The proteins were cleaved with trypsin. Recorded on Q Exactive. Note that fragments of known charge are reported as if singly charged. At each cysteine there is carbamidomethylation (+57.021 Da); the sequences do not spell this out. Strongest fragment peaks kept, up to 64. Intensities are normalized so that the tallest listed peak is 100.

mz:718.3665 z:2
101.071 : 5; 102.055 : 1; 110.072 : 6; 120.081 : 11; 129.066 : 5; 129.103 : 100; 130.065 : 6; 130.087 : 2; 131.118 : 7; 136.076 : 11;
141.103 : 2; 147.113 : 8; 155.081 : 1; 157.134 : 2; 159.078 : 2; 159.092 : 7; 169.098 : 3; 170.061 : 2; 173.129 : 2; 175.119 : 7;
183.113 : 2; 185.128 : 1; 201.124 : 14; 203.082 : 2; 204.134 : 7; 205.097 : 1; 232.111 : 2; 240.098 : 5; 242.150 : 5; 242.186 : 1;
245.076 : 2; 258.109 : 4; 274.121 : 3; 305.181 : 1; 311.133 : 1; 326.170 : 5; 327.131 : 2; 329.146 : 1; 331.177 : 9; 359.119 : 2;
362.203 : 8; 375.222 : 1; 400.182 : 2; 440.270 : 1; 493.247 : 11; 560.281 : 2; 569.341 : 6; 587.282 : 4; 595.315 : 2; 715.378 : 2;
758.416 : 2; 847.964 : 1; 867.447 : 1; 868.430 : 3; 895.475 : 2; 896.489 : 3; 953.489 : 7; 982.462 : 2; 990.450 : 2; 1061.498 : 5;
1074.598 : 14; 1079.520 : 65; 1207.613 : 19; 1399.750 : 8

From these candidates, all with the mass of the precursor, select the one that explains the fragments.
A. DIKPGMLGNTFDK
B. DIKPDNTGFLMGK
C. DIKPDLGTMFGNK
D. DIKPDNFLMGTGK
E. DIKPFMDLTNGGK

Pick D, DIKPDNFLMGTGK. The matched b and y ions number 4 for A, 6 for B, 5 for C, 9 for D and 5 for E.

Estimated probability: 99%
Peak annotations:
120.081 immonium F
129.103 y_1-H2O+
130.087 y_1-NH3+
147.113 y_1+
201.124 a_2+
204.134 y_2+
305.181 y_3+
327.131 PDN internal
362.203 y_4+
493.247 y_5+
587.282 PDNFL internal
867.447 y_8+
982.462 y_9+
1061.498 y_10-H2O+
1079.520 y_10+
1207.613 y_11+